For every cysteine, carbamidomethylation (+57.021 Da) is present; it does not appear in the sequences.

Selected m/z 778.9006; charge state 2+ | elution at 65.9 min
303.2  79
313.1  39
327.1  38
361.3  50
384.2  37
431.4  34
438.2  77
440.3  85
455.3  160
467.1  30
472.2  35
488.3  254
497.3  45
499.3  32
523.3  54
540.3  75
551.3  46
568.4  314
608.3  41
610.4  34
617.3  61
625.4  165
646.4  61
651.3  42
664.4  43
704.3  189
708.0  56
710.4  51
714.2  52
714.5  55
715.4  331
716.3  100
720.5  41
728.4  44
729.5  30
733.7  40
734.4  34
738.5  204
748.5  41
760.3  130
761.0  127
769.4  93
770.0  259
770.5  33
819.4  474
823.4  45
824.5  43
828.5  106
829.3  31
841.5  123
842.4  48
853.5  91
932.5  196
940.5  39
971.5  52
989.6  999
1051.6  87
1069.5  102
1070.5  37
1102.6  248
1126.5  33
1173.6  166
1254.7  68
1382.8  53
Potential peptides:
1) AALQAIGLDSEGQQR [0.99]
Formula: C64H109N21O24
Calculated monoisotopic mass: 1555.7954 Da
Mass error: -5.6 ppm
Bonds covered: 13 of 14
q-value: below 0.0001
From protein: Mono(ADP-ribosyl)transferase (AB1Y20_015445, A0AB34K2K4)
Organism: Prymnesium parvum
Measured neutral mass: 1555.787 Da
Stretches of unproven order: none
Explained peaks: [(303.2, "y2"), (384.2, "b4"), (431.4, "y3"), (438.2, "b5-NH3"), (455.3, "b5"), (488.3, "y4"), (540.3, "a6"), (551.3, "b6-NH3"), (568.4, "b6"), (608.3, "b7-NH3"), (617.3, "y5"), (625.4, "b7"), (651.3, "y12++"), (704.3, "y6"), (708.0, "y13++"), (720.5, "b8-H2O"), (738.5, "b8"), (770.0, "parent-H2O++"), (819.4, "y7"), (853.5, "b9"), (932.5, "y8"), (940.5, "b10"), (971.5, "y9-H2O"), (989.6, "y9"), (1051.6, "b11-H2O"), (1069.5, "b11"), (1070.5, "b11 iso1"), (1102.6, "y10"), (1126.5, "b12"), (1173.6, "y11"), (1254.7, "b13"), (1382.8, "b14")]

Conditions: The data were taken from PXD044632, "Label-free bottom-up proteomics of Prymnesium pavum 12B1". Organism(s): Prymnesium parvum. Conditions of this sample: strain: 12B1; material: lyophilized cell pellet; extract: tryptic peptides (urea/SDS lysate). The peptides result from digestion with trypsin. Measured on Orbitrap Fusion (CID). Fragment m/z values are accurate only to about 0.5.